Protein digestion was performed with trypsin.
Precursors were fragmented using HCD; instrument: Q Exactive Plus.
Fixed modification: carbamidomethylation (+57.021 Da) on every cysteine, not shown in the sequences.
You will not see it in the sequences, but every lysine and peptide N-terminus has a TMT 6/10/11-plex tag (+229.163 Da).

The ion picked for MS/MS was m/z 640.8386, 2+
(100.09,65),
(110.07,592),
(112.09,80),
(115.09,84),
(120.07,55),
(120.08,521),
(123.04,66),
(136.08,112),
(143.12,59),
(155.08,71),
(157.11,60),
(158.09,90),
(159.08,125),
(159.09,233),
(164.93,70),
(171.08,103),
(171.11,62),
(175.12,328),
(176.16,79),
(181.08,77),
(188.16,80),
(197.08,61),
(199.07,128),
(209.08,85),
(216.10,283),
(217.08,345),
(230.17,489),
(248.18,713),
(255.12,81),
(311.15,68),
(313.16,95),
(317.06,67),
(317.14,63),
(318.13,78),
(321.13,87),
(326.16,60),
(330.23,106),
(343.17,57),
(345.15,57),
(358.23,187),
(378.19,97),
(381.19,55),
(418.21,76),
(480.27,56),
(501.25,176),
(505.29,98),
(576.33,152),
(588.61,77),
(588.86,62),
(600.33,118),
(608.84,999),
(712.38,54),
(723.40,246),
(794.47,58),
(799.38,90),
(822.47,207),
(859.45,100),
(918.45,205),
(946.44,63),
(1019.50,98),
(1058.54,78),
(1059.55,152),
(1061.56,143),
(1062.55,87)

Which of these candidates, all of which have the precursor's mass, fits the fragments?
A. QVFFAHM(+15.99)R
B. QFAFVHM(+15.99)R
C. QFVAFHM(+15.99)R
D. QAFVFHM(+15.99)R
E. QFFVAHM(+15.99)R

B fits best.

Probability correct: 99%
Fragment matches:
110.07: immonium H
112.09: immonium R-NH3
120.08: immonium F
157.11: y1-H2O
158.09: y1-NH3
175.12: y1
230.17: intact tag
330.23: a1
358.23: b1
480.27: b6^2+
505.29: b2
576.33: b3
608.84: precursor-CH4SO^2+
712.38: y6-CH4SO
723.40: b4
794.47: a5
822.47: b5
859.45: y7-CH4SO